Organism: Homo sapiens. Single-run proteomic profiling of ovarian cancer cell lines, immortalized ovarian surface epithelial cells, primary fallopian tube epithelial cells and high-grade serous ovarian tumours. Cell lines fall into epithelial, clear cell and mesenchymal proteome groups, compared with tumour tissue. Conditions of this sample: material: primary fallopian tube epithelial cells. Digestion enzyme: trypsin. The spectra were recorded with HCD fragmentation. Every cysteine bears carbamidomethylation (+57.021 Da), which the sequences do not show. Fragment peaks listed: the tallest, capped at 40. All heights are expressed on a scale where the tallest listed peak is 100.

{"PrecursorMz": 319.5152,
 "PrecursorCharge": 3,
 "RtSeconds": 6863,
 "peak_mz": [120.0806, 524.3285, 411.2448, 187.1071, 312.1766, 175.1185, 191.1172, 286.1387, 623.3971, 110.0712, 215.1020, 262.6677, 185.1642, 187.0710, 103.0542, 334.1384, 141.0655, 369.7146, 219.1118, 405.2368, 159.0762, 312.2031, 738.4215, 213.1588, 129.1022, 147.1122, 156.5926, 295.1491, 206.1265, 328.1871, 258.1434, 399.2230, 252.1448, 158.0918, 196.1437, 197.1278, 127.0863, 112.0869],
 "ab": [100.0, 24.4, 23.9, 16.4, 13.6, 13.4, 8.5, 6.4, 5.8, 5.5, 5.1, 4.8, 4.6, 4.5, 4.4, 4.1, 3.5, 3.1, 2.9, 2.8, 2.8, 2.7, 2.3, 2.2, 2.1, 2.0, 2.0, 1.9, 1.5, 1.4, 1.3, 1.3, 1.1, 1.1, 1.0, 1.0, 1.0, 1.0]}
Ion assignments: 175.1185 [y1+ +R], 312.1766 [y2+ +H], 156.5926 [y2++], 411.2448 [y3+ +V], 206.1265 [y3++], 524.3285 [y4+ +L], 262.6677 [y4++], 623.3971 [y5+ +V], 312.2031 [y5++], 738.4215 [y6+ +D], 369.7146 [y6++], 405.2368 [y7++ +A], 219.1118 [b2+ +FA], 334.1384 [b3+ +D], 158.0918 [y1-NH3+], 295.1491 [y2-NH3+], 191.1172 [a2+], 159.0762 [internal-AD-CO], 185.1642 [internal-VL-CO], 187.0710 [internal-AD], 187.1071 [internal-DV-CO], 213.1588 [internal-VL], 215.1020 [internal-DV], 286.1387 [internal-ADV], 328.1871 [internal-DVL], 399.2230 [internal-ADVL], 110.0712 [H immonium], 112.0869 [R-NH3 immonium], 120.0806 [F immonium]
Interpretation: FADVLVHR (99%)
Monoisotopic mass: 955.5240 Da | Precursor error: -0.2 ppm | Cleavages seen: 7 of 7 | From protein: DIS3-like exonuclease 2 (DIS3L2, Q8IYB7) | Location: 706-713 | Species: Homo sapiens | Precursor neutral mass: 955.524 Da | Order not shown by the fragments: none